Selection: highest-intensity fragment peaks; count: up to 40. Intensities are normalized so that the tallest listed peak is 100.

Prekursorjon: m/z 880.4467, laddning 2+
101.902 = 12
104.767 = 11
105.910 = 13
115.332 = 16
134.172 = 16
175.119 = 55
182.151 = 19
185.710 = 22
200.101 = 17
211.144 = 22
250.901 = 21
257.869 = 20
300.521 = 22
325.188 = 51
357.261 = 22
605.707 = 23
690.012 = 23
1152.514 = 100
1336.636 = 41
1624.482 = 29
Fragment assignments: 175.119 (y1) | 1152.514 (y10) | 1336.636 (y12) | 325.188 (b3) | 211.144 (internal PI)
Sequences that fit: {"NPIVALPETFSDVSDR": "90%"}
Elemental formula: C77H122N20O27
Calculated mass: 1758.8788 Da
Precursor mass error: +0.0 ppm
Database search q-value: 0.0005
Residues whose order the peaks leave open: N1-I3, A5-L6, P7-D15

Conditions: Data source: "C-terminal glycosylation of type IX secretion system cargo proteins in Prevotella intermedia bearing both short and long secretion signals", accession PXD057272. Sample origin: Prevotella intermedia ATCC 25611 = DSM 20706. Sample details: strain: ATCC 25611; medium: brain-heart infusion and tryptic soy broth with hemin, vitamin K and cysteine; time: 24 h growth. Peptides were generated by digestion with trypsin. The instrument used was Orbitrap Fusion Lumos.